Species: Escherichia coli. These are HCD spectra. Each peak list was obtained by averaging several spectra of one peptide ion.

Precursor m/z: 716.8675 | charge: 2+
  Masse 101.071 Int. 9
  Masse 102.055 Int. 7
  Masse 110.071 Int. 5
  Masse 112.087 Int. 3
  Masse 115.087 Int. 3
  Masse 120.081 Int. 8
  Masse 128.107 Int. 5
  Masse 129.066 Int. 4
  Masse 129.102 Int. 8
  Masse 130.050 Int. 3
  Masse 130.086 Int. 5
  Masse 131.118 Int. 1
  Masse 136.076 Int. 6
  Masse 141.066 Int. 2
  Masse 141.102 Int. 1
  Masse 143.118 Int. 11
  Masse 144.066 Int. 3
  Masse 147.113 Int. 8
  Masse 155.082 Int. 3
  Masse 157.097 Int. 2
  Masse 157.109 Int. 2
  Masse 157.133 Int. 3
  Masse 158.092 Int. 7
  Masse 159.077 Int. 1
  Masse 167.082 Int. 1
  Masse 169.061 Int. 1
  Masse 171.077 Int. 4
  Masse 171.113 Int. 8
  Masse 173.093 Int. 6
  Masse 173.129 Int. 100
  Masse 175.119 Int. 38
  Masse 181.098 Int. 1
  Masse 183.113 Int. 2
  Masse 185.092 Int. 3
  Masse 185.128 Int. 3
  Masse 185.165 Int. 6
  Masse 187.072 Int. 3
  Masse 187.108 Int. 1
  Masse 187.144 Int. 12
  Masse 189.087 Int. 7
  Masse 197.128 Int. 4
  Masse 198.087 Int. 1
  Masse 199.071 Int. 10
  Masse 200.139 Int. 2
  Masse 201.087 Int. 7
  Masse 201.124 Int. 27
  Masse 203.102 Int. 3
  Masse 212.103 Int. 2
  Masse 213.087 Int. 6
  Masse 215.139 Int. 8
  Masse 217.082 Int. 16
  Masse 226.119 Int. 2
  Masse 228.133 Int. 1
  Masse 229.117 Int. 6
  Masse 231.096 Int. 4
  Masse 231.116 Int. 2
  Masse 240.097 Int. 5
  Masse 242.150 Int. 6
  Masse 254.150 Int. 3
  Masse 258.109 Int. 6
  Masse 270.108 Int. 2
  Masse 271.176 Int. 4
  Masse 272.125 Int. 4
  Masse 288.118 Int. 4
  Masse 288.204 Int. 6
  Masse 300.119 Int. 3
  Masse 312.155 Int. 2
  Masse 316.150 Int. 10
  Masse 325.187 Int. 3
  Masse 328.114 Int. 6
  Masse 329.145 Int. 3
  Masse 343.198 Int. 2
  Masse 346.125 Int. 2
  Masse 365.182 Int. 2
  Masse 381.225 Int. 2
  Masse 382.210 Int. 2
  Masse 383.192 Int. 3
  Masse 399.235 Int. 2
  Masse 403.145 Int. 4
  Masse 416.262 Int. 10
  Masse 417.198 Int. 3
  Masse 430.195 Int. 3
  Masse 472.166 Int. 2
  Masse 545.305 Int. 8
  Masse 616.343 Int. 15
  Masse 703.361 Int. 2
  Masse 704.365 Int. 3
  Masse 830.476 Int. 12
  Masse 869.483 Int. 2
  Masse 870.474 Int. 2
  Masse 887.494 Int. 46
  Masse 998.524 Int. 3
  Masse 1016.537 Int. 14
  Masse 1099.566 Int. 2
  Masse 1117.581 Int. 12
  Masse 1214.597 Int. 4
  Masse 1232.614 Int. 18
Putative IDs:
* SIDTEGLTAEQIR (0.99)
Calculated monoisotopic mass: 1431.7205 Da | Intensity explained: 81% | Protein match: Putative selenoprotein YdfZ (ydfZ, P64463) | Position in protein: 30-42 | Organism: Escherichia coli
Identified fragments:
a2	173.129
y8	887.494
y1	175.119
b2	201.124
y11	1232.614
internal-DT	217.082
y5	616.343
y9	1016.537
y10	1117.581
y7	830.476
internal-LT-CO	187.144
internal-GL-CO	143.118
internal-DT-H2O	199.071
y3	416.262
b3	316.150
immonium Q	101.071
internal-GL	171.113
internal-LT	215.139
y4	545.305
y1-NH3	158.092
internal-AE	201.087
immonium E	102.055
internal-DT-CO	189.087
internal-TA	173.093
internal-TE-H2O	213.087
internal-QI	242.150
internal-ID	229.117
internal-EQ	258.109
internal-DTE-H2O	328.114
y2	288.204
internal-EQ-H2O	240.097
internal-TEG	288.118
internal-LT-H2O	197.128
y2-NH3	271.176
y11-H2O	1214.597
internal-DTEG	403.145
internal-TE	231.096
internal-TE-CO	203.102
internal-AEQ	329.145
b4	417.198
internal-EG	187.072
internal-TAEQ	430.195
immonium R-NH3	112.087
internal-TA-H2O	155.082
y9-H2O	998.524
internal-GLTA	343.198
b2-H2O	183.113
y8-H2O	869.483
y3-NH3	399.235
internal-DTE	346.125
internal-TEG-H2O	270.108
y10-H2O	1099.566
y8-NH3	870.474
y1-H2O	157.109
internal-EG-H2O	169.061
internal-EG-CO	159.077